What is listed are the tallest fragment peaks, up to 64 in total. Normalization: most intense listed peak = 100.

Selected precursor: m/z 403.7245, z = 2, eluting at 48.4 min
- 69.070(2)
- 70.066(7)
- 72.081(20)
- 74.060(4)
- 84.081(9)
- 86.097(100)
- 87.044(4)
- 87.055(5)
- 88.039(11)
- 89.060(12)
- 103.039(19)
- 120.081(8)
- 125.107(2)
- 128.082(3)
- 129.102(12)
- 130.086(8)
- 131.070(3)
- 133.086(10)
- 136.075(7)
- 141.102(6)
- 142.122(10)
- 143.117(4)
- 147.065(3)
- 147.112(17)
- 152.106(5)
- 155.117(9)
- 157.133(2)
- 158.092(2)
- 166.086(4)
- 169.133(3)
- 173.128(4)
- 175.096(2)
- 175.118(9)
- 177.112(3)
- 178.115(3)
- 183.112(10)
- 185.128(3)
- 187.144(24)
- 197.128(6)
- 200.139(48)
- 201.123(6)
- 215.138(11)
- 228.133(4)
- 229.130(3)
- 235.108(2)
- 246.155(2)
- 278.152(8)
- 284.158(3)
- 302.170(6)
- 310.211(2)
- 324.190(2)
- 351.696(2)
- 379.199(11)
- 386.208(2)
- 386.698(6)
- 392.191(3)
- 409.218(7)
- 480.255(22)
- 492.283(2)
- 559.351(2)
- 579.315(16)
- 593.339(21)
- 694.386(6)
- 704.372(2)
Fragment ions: L/I immonium = 86.097, a2 = 200.139, y1 = 147.112, y5 = 579.315, y1-H2O = 129.102, y3 = 379.199, K-NH3 immonium = 84.081, y1-NH3 = 130.086, y2 = 278.152, int SIT = 302.170, a1 = 87.055, T immonium = 74.060, b2 = 228.133, int SIT-H2O = 284.158, y4 = 492.283
Potential peptides:
  NISITMK | 99%
Theoretical neutral mass: 805.4368 Da
Precursor mass error: -2.9 ppm
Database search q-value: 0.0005
Observed mass: 805.434 Da

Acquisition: The sample was sourced from Saccharomyces cerevisiae. Protease used: trypsin. Data were collected with HCD fragmentation on Q Exactive.